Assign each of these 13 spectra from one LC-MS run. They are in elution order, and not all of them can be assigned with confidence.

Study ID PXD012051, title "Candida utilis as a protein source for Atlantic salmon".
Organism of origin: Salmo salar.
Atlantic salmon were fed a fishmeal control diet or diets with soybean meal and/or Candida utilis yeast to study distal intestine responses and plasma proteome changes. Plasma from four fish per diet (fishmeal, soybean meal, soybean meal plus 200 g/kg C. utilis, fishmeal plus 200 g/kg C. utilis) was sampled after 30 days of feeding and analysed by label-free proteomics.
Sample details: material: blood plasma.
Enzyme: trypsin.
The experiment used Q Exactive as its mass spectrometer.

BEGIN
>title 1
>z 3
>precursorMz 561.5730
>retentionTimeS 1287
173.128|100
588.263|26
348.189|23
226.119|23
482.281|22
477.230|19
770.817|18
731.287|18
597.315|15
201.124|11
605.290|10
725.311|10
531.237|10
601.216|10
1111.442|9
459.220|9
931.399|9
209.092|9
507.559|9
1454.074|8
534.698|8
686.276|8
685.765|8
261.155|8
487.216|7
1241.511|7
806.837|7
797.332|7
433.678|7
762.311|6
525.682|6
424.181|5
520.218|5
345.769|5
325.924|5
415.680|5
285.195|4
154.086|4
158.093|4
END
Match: AAGLSAC[Carbamidomethyl]C[Carbamidomethyl]KEDAVHR plus a calcium ion in place of two protons (+37.947 Da), site not determined, 40%
Peak labels: 482.281 is y4 | 770.817 is y13^2 | 601.216 is b11^2 | 534.698 is b10-H2O^2 | 686.276 is b13^2 | 685.765 is y11^2 | 797.332 is y14-H2O^2 | 762.311 is y13-NH3^2 | 158.093 is y1-NH3

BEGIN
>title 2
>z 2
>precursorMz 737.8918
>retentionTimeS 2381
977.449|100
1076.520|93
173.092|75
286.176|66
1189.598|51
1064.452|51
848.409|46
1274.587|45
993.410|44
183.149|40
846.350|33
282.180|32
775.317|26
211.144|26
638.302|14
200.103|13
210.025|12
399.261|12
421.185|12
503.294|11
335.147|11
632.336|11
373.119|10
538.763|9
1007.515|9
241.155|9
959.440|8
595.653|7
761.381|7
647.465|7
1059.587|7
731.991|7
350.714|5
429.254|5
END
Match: TALLVESEEAKER, 99%
Stretches of unproven order: T1-A2, A10-R13
Peak labels: 977.449 is y8 | 1076.520 is y9 | 173.092 is b2 | 286.176 is b3 | 1189.598 is y10 | 848.409 is y7 | 399.261 is b4 | 503.294 is y4 | 632.336 is y5 | 538.763 is y9^2 | 959.440 is y8-H2O | 761.381 is y6

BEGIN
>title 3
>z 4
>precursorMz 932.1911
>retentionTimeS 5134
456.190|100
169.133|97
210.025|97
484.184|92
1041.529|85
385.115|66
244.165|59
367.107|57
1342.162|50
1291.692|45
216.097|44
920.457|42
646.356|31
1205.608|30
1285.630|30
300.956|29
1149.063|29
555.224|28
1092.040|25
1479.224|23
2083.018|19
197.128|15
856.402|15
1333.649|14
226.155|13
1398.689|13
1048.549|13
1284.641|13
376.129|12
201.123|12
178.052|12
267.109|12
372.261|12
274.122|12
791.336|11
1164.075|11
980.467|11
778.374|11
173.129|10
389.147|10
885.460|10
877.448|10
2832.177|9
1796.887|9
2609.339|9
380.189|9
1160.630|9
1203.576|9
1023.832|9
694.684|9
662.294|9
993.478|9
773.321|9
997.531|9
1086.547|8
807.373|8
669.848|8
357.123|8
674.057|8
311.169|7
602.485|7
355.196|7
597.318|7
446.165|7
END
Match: C[Pyro-carbamidomethyl]GSPVASQC[Carbamidomethyl]IDGTLNTPEC[Carbamidomethyl]FKEPGKMEYTLKPK, 35%
Peak labels: 456.190 is a5 | 169.133 is PV-CO internal | 484.184 is b5 | 1041.529 is y17^2 | 385.115 is b4 | 244.165 is y2 | 367.107 is b4-H2O | 1342.162 is y23^2 | 1291.692 is y11 | 216.097 is SQ internal | 646.356 is y11^2 | 1205.608 is y20^2 | 1149.063 is y19^2 | 555.224 is b6 | 1092.040 is y18^2 | 197.128 is PV internal | 1333.649 is y23-NH3^2 | 226.155 is y2-H2O | 1398.689 is y24^2 | 1284.641 is y22^2 | 376.129 is SQC[Carbamidomethyl] internal | 372.261 is y3 | 274.122 is C[Carbamidomethyl]I internal | 791.336 is PEC[Carbamidomethyl]FKE internal | 389.147 is C[Carbamidomethyl]ID internal | 694.684 is y17^3 | 662.294 is PEC[Carbamidomethyl]FK internal | 357.123 is a4 | 355.196 is KEP internal

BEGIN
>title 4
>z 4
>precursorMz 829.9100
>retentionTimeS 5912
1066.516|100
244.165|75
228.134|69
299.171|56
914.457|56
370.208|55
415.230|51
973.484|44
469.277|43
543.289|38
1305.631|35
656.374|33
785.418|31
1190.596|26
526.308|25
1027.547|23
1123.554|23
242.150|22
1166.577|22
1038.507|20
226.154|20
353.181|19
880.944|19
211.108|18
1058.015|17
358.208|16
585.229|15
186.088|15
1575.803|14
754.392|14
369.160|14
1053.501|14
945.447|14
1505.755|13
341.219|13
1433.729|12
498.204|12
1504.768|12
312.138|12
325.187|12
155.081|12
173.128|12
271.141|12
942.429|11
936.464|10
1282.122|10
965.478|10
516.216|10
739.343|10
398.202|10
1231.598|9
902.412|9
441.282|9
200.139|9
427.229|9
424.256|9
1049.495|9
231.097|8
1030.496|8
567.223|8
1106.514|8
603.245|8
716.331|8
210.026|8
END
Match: VQAAVGPMTESLGEGQGQAAKDYIEELQGNPK selected as M+1, 90%
Stretches of unproven order: V1-Q2, G6-M8, T9-E10, S11-L12, G13-E14, G15-Q16, G17-Q18, P31-K32
Peak labels: 1066.516 is y20^2 | 244.165 is y2 | 228.134 is b2 | 299.171 is b3 | 914.457 is y8 | 370.208 is b4 | 415.230 is y4 | 973.484 is y18^2 | 469.277 is b5 | 543.289 is y5 | 1305.631 is y11 | 656.374 is y6 | 785.418 is y7 | 1190.596 is y10 | 1027.547 is y9 | 242.150 is LQ internal | 1166.577 is y22^2 | 226.154 is y2-H2O | 353.181 is b4-NH3 | 880.944 is y16^2 | 211.108 is b2-NH3 | 358.208 is y3 | 186.088 is GQ internal | 1575.803 is y14 | 754.392 is b8 | 1053.501 is b11-H2O | 1433.729 is y12 | 1504.768 is y13 | 325.187 is AVGP internal | 155.081 is GP internal | 271.141 is QAA internal | 936.464 is y17-NH3^2 | 398.202 is y4-NH3 | 441.282 is a5 | 200.139 is a2 | 231.097 is TE internal

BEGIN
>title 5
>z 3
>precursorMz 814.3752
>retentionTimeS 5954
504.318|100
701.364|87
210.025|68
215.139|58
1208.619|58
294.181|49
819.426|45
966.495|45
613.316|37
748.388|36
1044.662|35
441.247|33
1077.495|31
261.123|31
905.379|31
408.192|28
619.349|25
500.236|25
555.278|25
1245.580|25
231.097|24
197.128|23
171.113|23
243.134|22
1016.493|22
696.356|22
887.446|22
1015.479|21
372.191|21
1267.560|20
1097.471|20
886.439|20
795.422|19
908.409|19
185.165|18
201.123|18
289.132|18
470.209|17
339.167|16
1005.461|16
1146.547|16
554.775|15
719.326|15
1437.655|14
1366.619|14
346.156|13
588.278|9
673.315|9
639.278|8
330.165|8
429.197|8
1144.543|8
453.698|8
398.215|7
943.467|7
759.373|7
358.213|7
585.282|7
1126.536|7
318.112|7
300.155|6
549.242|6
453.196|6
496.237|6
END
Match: unknown

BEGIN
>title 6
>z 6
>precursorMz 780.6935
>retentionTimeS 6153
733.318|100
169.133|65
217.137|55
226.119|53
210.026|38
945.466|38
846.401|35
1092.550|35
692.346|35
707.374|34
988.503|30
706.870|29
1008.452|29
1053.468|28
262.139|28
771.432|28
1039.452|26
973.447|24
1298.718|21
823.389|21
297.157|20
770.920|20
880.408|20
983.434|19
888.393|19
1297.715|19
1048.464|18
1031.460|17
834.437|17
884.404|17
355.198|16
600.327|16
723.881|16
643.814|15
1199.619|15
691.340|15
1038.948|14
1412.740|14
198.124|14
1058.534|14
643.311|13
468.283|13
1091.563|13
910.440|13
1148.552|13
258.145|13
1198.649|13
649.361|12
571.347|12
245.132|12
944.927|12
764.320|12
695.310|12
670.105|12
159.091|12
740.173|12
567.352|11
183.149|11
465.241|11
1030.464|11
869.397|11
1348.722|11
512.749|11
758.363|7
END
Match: IMPQASFDQLHM[Oxidation]VSETVHDVLHAC[Carbamidomethyl]C[Carbamidomethyl]KDEPGHFVLPC[Carbamidomethyl]AEEK selected as M+1, 40%
Peak labels: 733.318 is y6 | 217.137 is a2 | 945.466 is y8 | 846.401 is y7 | 1092.550 is y9 | 692.346 is y12^2 | 297.157 is PQA internal | 643.814 is y11^2 | 258.145 is y2-H2O | 245.132 is b2 | 758.363 is b7-NH3

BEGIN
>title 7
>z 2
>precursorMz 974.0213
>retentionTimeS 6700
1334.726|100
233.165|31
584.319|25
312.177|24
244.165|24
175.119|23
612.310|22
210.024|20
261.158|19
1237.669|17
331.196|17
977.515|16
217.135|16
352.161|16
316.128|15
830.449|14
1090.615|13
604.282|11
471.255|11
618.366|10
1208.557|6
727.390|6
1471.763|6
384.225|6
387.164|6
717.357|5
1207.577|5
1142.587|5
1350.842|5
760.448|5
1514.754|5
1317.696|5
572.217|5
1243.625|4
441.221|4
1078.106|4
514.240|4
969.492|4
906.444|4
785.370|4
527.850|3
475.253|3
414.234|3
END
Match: FIVDHPFLFLIYEHR selected as M+1, 99%
Stretches of unproven order: F1-I2, V3-D4
Peak labels: 1334.726 is y10 | 233.165 is a2 | 584.319 is a5 | 312.177 is y2 | 175.119 is y1 | 612.310 is b5 | 261.158 is b2 | 1237.669 is y9 | 977.515 is y7 | 352.161 is VDH internal | 830.449 is y6 | 1090.615 is y8 | 604.282 is y4 | 618.366 is PFLFL internal | 727.390 is y11-H2O^2 | 1471.763 is y11 | 717.357 is y5 | 1317.696 is y10-NH3 | 441.221 is y3 | 475.253 is b4

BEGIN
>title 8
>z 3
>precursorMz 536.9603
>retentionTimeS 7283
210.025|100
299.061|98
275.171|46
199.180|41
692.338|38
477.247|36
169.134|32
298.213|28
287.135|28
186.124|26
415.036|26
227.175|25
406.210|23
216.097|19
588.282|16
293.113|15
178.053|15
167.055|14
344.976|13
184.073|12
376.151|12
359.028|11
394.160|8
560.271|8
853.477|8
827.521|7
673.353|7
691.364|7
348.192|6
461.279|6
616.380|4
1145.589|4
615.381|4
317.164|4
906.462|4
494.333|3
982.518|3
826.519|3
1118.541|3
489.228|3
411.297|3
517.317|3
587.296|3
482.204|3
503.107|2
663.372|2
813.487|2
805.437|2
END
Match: LLALYETISQAMK[Carbamidomethyl]A, 70%
Peak labels: 275.171 is y2 | 199.180 is a2 | 692.338 is y6 | 477.247 is y4 | 298.213 is b3 | 287.135 is SQA internal | 227.175 is b2 | 406.210 is y3 | 588.282 is y5-NH3 | 376.151 is YET-H2O internal | 394.160 is YET internal | 348.192 is ALY internal | 906.462 is y8 | 411.297 is b4

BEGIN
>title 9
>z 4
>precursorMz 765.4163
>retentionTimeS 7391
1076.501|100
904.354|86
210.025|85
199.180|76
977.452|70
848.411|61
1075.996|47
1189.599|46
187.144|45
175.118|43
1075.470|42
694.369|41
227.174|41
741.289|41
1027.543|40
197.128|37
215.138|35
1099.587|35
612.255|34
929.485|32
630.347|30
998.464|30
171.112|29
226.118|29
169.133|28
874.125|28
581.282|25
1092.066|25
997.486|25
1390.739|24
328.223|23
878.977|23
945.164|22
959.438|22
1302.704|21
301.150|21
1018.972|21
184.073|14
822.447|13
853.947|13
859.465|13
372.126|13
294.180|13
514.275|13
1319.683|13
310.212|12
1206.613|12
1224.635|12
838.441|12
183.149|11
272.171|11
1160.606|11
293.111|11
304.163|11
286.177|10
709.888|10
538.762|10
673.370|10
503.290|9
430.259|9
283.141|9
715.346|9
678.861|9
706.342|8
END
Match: ILTLAVEHQFVTPLTALLVESEEAKER plus a sodium ion in place of a proton (+21.982 Da), site not determined, 40%
Peak labels: 1076.501 is y9 | 199.180 is a2 | 977.452 is y8 | 848.411 is y7 | 1189.599 is y10 | 175.118 is y1 | 227.174 is b2 | 1027.543 is b9 | 328.223 is b3 | 878.977 is b16^2 | 959.438 is y8-H2O | 1302.704 is y11 | 514.275 is b9^2 | 310.212 is b3-H2O | 1224.635 is y21^2 | 304.163 is y2 | 286.177 is TLA internal | 538.762 is y9^2 | 503.290 is y4 | 678.861 is b12-H2O^2

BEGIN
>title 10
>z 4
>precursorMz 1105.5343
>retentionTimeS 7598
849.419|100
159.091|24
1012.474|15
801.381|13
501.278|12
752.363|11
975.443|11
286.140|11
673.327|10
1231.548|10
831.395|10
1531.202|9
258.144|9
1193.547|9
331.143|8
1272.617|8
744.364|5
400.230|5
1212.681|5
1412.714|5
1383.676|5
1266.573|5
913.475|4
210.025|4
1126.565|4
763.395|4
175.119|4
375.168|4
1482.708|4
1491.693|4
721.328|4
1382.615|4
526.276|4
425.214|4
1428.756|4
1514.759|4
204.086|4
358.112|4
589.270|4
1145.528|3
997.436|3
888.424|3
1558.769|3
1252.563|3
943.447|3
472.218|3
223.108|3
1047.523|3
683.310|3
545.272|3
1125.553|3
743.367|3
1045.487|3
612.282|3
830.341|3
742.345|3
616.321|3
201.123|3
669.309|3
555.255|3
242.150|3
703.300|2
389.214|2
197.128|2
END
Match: DGIWTGLITC[Carbamidomethyl]LKPC[Carbamidomethyl]TVDEQLM[Oxidation]NTQNIQ[Deamidated]FLYPPEHQNK, 35% / DGIWTGLITC[Carbamidomethyl]LKPC[Carbamidomethyl]TVDEQLM[Oxidation]N[Deamidated]TQNIQFLYPPEHQNK, 20% / DGIWTGLITC[Carbamidomethyl]LKPC[Carbamidomethyl]TVDEQLM[Oxidation]NTQN[Deamidated]IQFLYPPEHQNK, 15%
Peak labels (top candidate): 849.419 is y7 | 159.091 is immonium W | 1012.474 is y8 | 752.363 is y6 | 286.140 is b3 | 831.395 is y7-H2O | 1531.202 is y25^2 | 258.144 is a3 | 1272.617 is y10 | 1383.676 is y11-H2O | 375.168 is ITC[Carbamidomethyl] internal | 526.276 is y4 | 425.214 is y7^2 | 1514.759 is y12 | 589.270 is PPEHQ internal | 472.218 is b4 | 1125.553 is y9 | 743.367 is b7 | 612.282 is b6-H2O | 201.123 is TV internal | 555.255 is b5-H2O | 242.150 is QL internal | 389.214 is y3

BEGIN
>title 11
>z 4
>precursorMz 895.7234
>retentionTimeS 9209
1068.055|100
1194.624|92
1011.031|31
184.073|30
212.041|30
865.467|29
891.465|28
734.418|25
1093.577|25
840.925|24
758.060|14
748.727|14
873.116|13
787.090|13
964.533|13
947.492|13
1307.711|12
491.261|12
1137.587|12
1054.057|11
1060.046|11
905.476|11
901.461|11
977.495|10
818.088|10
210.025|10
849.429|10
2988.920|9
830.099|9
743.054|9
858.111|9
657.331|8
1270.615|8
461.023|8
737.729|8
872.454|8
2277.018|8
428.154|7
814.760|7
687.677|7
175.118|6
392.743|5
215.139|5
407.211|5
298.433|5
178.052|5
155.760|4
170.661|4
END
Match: GRIPFYDQYGVIRDVIQNHLTEVMTLLTMR selected as M+1, 90%
Stretches of unproven order: G1-D7, Y9-D14, V15-Q17, T25-L27, T28-M29
Peak labels: 1068.055 is b18^2 | 1194.624 is y10 | 1011.031 is b17^2 | 865.467 is y7 | 891.465 is y15-H2O^2 | 734.418 is y6 | 1093.577 is y9 | 840.925 is b14^2 | 758.060 is b19^3 | 964.533 is y8 | 1307.711 is y11 | 905.476 is b23^3 | 977.495 is b8 | 849.429 is b7 | 872.454 is b22^3 | 175.118 is y1 | 215.139 is LT internal | 407.211 is y3

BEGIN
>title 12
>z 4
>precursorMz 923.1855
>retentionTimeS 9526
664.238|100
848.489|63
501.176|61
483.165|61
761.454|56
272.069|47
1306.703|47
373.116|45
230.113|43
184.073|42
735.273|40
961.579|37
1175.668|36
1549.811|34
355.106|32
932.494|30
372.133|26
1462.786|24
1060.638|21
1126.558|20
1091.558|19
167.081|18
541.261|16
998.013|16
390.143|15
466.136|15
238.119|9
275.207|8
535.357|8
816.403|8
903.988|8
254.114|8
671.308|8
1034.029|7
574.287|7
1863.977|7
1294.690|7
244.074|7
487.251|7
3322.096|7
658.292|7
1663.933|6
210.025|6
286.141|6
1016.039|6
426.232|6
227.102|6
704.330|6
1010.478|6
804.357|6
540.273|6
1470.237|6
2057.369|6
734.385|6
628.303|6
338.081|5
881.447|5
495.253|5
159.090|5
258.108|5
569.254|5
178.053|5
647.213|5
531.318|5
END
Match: C[Carbamidomethyl]QTQ[Ammonia-loss]YAFDSPSAVADAMGGSLSGVMDVLSPEFIKK, 50% / C[Carbamidomethyl]Q[Ammonia-loss]TQYAFDSPSAVADAMGGSLSGVMDVLSPEFIKK, 25%
Peak labels (top candidate): 664.238 is b5 | 848.489 is y7 | 501.176 is b4 | 483.165 is b4-H2O | 761.454 is y6 | 272.069 is b2-NH3 | 1306.703 is y11 | 373.116 is b3-NH3 | 230.113 is QT internal | 735.273 is b6 | 961.579 is y8 | 1175.668 is y10 | 1549.811 is y14 | 932.494 is y18^2 | 372.133 is b3-H2O | 1462.786 is y13 | 1060.638 is y9 | 1126.558 is y22^2 | 541.261 is PSAVAD internal | 998.013 is y19^2 | 390.143 is b3 | 275.207 is y2 | 535.357 is y4 | 903.988 is y17^2 | 1863.977 is y18 | 487.251 is PEFI internal | 286.141 is VAD internal | 426.232 is PSAVA internal | 227.102 is PE internal | 258.108 is ADA internal | 647.213 is b5-NH3

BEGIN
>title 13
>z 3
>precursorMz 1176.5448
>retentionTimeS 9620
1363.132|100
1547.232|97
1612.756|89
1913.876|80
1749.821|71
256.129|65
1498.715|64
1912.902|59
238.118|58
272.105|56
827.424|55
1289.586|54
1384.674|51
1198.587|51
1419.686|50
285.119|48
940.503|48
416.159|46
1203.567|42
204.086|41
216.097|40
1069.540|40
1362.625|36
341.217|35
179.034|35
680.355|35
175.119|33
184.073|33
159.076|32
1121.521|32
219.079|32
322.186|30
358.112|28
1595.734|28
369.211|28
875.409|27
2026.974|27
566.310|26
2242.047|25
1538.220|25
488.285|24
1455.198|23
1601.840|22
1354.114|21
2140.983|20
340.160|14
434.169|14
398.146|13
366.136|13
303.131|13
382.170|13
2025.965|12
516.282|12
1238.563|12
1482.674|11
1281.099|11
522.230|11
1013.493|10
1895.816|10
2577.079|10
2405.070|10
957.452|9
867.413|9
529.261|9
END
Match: MSAGSPSALFTAYTDIYHNNWEELFNMLFR selected as M+2, 99%
Stretches of unproven order: M1-S2, A3-S5, P6-L9, F10-T11, M27-L28
Peak labels: 1363.132 is y21^2 isotope | 1612.756 is y12 | 1913.876 is b18 | 1749.821 is y13 | 256.129 is PSA internal | 1498.715 is y11 | 1912.902 is y14 | 238.118 is PSA-H2O internal | 272.105 is b3-H2O | 827.424 is y6 | 1384.674 is y10 | 1198.587 is y9 | 940.503 is y7 | 416.159 is b5-H2O | 216.097 is SAG internal | 1069.540 is y8 | 1362.625 is y21^2 | 680.355 is y5 | 175.119 is y1 | 159.076 is SA internal | 1121.521 is b12 | 219.079 is b2 | 322.186 is y2 | 1595.734 is b16-H2O | 369.211 is PSAL internal | 875.409 is y13^2 | 2026.974 is y15 isotope | 566.310 is y4 | 2242.047 is y17 | 1538.220 is y25-NH3^2 | 1354.114 is y21-NH3^2 | 2140.983 is y16 | 434.169 is b5 | 303.131 is SAGS internal | 2025.965 is y15 | 516.282 is PSALF internal | 1238.563 is y19^2 | 1482.674 is b15-H2O | 1013.493 is y15^2 | 2405.070 is y18 | 957.452 is b18^2